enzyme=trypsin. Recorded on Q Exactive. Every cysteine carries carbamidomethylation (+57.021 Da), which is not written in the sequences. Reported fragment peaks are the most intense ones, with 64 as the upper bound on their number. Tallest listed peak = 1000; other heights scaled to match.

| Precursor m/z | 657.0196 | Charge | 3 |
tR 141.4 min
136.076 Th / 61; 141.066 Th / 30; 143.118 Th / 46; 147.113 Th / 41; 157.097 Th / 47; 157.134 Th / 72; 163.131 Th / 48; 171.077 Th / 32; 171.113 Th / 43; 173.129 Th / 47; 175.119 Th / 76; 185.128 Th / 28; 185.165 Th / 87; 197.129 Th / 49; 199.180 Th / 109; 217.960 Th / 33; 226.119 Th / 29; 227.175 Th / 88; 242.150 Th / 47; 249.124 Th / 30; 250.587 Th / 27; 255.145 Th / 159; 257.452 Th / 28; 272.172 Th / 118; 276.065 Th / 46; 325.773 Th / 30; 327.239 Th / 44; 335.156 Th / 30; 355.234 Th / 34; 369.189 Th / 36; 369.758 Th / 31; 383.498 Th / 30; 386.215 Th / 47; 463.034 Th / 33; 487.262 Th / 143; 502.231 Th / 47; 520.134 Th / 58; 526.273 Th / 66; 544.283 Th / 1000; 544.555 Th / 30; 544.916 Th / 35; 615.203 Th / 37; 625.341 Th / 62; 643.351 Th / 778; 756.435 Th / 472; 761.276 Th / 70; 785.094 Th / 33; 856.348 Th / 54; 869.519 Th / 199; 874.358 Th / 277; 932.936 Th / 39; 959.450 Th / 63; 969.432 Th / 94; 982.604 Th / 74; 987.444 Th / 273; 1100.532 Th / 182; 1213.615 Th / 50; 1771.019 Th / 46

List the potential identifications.
IAGIEDCDLLLLVGTNPR
Confidence in the match: 99%
Also possible: none close

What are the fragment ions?
143.118 int GI-28
157.097 int VG
157.134 a2
171.113 int GI
175.119 y1
185.128 b2
199.180 int LL-28
227.175 int LL
242.150 b3
255.145 y2-17
272.172 y2
276.065 int DC
327.239 a4
355.234 b4
369.189 y3-17
386.215 y3
487.262 y4
502.231 int CDLL
520.134 int EDCD
526.273 y5-18
544.283 y5
625.341 y6-18
643.351 y6
756.435 y7
856.348 b8-18
869.519 y8
874.358 b8
959.450 a9
969.432 b9-18
982.604 y9
987.444 b9
1100.532 b10
1213.615 b11

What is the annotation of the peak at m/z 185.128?
Ion: b2. m/z: 185.128. Corresponds to the first 2 residues (IA), charge 1+.

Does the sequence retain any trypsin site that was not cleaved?
Missed cleavages: none.

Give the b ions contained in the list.
b2, b3, b4, b8, b9, b10 and b11.

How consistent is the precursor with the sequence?
Calc. m/z 657.0189, error +1.0 ppm.